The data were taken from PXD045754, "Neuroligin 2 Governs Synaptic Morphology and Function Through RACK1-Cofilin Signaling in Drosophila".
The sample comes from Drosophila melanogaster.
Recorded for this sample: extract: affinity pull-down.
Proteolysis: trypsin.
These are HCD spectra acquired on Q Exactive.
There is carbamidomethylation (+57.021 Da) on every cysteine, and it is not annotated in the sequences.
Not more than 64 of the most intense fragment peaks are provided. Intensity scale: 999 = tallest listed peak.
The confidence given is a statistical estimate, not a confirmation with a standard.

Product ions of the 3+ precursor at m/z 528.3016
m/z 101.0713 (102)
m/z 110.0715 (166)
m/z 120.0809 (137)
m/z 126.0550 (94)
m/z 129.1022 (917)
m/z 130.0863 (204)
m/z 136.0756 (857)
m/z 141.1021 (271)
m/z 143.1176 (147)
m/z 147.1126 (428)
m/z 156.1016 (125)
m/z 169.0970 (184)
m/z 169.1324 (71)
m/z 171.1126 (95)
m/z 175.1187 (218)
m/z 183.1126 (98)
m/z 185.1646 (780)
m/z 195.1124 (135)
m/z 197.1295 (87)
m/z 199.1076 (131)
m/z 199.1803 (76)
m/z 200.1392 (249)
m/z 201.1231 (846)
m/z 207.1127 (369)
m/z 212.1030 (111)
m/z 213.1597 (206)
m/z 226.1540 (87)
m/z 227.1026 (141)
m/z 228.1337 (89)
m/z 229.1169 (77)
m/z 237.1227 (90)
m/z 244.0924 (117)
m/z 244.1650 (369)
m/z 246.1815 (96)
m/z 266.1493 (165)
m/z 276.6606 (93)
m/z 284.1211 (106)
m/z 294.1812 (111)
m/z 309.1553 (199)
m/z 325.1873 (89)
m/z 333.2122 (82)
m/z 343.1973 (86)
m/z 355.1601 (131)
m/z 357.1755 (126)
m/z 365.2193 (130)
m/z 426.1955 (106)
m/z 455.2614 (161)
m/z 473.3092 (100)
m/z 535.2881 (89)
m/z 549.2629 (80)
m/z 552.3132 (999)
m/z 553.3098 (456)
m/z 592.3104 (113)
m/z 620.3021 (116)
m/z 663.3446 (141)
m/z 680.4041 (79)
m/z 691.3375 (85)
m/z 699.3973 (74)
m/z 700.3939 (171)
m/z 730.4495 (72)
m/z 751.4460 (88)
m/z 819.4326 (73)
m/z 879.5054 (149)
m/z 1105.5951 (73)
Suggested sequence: LVPPAPEGAAKPPNPK
Probability: 0.99
Theoretical neutral mass: 1581.8879 Da
Bond coverage: 9 of 15
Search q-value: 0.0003
Protein match: GM03767p (mRpL12, Q9VSR5)
Protein positions: 36-51
Taxon: Drosophila melanogaster
Precursor neutral mass: 1581.883 Da
Explained peaks:
m/z 101.0713 (102) "?"
m/z 110.0715 (166) "?"
m/z 120.0809 (137) "?"
m/z 126.0550 (94) "?"
m/z 129.1022 (917) "y1-H2O"
m/z 130.0863 (204) "y1-NH3"
m/z 136.0756 (857) "?"
m/z 141.1021 (271) "?"
m/z 143.1176 (147) "?"
m/z 147.1126 (428) "y1"
m/z 156.1016 (125) "?"
m/z 169.0970 (184) "?"
m/z 169.1324 (71) "?"
m/z 171.1126 (95) "?"
m/z 175.1187 (218) "?"
m/z 183.1126 (98) "?"
m/z 185.1646 (780) "a2"
m/z 195.1124 (135) "?"
m/z 197.1295 (87) "?"
m/z 199.1076 (131) "?"
m/z 199.1803 (76) "?"
m/z 200.1392 (249) "?"
m/z 201.1231 (846) "?"
m/z 207.1127 (369) "?"
m/z 212.1030 (111) "?"
m/z 213.1597 (206) "b2"
m/z 226.1540 (87) "y2-H2O"
m/z 227.1026 (141) "?"
m/z 228.1337 (89) "y4^2"
m/z 229.1169 (77) "?"
m/z 237.1227 (90) "?"
m/z 244.0924 (117) "?"
m/z 244.1650 (369) "y2"
m/z 246.1815 (96) "?"
m/z 266.1493 (165) "int(PPA)"
m/z 276.6606 (93) "y5^2"
m/z 284.1211 (106) "?"
m/z 294.1812 (111) "int(VPP)"
m/z 309.1553 (199) "int(PPN)"
m/z 325.1873 (89) "?"
m/z 333.2122 (82) "?"
m/z 343.1973 (86) "?"
m/z 355.1601 (131) "int(APEG)"
m/z 357.1755 (126) "?"
m/z 365.2193 (130) "int(VPPA)"
m/z 426.1955 (106) "int(PEGAA)"
m/z 455.2614 (161) "y4"
m/z 473.3092 (100) "?"
m/z 535.2881 (89) "y5-NH3"
m/z 549.2629 (80) "int(PPAPEG)"
m/z 552.3132 (999) "y5"
m/z 553.3098 (456) "?"
m/z 592.3104 (113) "?"
m/z 620.3021 (116) "?"
m/z 663.3446 (141) "?"
m/z 680.4041 (79) "y6"
m/z 691.3375 (85) "?"
m/z 699.3973 (74) "?"
m/z 700.3939 (171) "?"
m/z 730.4495 (72) "?"
m/z 751.4460 (88) "y7"
m/z 819.4326 (73) "?"
m/z 879.5054 (149) "y9"
m/z 1105.5951 (73) "y11"